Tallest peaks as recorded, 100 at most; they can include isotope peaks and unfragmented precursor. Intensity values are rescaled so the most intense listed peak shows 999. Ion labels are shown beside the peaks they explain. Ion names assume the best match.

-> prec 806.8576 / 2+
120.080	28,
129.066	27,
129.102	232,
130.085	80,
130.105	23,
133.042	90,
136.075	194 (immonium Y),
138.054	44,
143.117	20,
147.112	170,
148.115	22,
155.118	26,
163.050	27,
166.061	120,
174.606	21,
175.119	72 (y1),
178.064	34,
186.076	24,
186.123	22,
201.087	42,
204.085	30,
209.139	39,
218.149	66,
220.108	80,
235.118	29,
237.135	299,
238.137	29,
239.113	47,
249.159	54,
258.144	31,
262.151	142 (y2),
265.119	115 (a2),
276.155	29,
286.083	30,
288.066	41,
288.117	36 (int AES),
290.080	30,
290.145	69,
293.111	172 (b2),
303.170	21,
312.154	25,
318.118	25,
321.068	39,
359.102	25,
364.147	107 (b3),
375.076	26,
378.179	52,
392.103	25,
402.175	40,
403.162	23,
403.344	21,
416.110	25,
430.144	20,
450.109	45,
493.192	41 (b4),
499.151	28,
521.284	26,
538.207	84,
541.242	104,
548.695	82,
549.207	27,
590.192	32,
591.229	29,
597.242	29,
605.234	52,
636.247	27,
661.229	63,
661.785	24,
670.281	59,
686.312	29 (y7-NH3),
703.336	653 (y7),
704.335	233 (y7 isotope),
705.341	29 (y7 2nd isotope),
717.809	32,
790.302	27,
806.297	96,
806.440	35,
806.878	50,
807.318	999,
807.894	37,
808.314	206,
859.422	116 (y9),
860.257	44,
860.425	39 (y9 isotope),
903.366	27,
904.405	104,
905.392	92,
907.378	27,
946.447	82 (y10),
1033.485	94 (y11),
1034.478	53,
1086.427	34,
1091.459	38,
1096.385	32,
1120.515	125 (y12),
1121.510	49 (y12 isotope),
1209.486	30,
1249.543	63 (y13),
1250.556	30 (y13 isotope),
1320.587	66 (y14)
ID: YEAESSSGVPGTADSR
Conf.: 99%
Alternative assignments: none in contention
PTMs: none
Formula: C65H101N19O29
Error: -0.4 ppm
Backbone bonds with an ion: 9 of 15
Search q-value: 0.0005
Protein match: Apolipoprotein B-100 (APOB, P04114)
Protein's organism: Homo sapiens
Precursor neutral mass: 1611.701 Da
Cleavage: one end was not made by the enzyme
Order not shown by the fragments: Y1-E2, G8-V9, P10-D14

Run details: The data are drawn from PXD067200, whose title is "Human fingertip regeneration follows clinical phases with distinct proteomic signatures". The biological source of the sample is Homo sapiens. Human fingertip amputations were treated with a silicone finger cap with a reservoir from which wound fluid was collected at regular intervals during regeneration. Wound fluid proteomes were profiled by gel-based LC-MS/MS to characterize four clinically defined regeneration phases (coagulation, hypergranulation, proliferation, epithelialization). Each wound fluid sample was separated on a gel and cut into several regions that were measured separately. Wound fluid proteins separated by gel; gel regions excised, reduced, alkylated, in-gel trypsin digested; retention time peptide standards spiked; nano-LC with trap column, 90 min gradient; Q Exactive HF data-dependent acquisition, label-free. Experimental condition: material: wound fluid; clinical group: fingertip amputation wound; treatment: silicone finger cap. Digestion enzyme: trypsin. The instrument in this experiment was Q Exactive HF.